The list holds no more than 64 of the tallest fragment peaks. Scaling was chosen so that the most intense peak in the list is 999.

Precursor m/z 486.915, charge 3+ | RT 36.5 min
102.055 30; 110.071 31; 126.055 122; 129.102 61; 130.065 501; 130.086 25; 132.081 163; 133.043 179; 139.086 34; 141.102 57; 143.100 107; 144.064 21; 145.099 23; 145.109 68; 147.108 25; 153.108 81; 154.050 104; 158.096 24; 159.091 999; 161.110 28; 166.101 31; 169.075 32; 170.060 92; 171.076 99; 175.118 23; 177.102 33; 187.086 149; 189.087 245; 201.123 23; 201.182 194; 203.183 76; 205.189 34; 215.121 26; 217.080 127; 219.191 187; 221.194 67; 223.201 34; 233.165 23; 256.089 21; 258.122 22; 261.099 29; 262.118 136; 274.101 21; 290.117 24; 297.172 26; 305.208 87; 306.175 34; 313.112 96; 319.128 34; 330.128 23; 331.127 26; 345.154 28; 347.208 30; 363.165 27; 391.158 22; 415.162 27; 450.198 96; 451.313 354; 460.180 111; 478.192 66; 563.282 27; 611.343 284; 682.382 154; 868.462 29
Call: SEGGFIWAC[+57.0215]K[+304.2054] (confidence 99%)
Modified residues: carbamidomethylation on C9 and an iTRAQ 8-plex tag on K10
Molecular formula: C59[13C]7H99N16[15N]O18S
Monoisotopic mass: 1457.7280 Da
Protein: Isocitrate dehydrogenase 1 (idh1, A0A140ZY62)
Protein's organism: Ctenopharyngodon idella
Annotation: y1 451.313, y2 611.343, y2^2 306.175, y3 682.382, y4 868.462, b2 217.080, b3 274.101, b4 331.127, b5 478.192, b3-H2O 256.089, b4-H2O 313.112, b5-H2O 460.180, a2 189.087, a5 450.198, int WA 258.122, int GGF 262.118, int EGGF 391.158, imm E 102.055, imm C(cam) 133.043, imm W 159.091, whole tag 305.208

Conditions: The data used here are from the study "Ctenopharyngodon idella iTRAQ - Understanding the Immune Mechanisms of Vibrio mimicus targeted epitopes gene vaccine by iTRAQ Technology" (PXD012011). organism=Ctenopharyngodon idella. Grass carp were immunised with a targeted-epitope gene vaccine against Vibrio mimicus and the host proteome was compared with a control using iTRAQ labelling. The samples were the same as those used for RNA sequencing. The digestion used trypsin. The mass spectrometer used for acquisition was Q Exactive.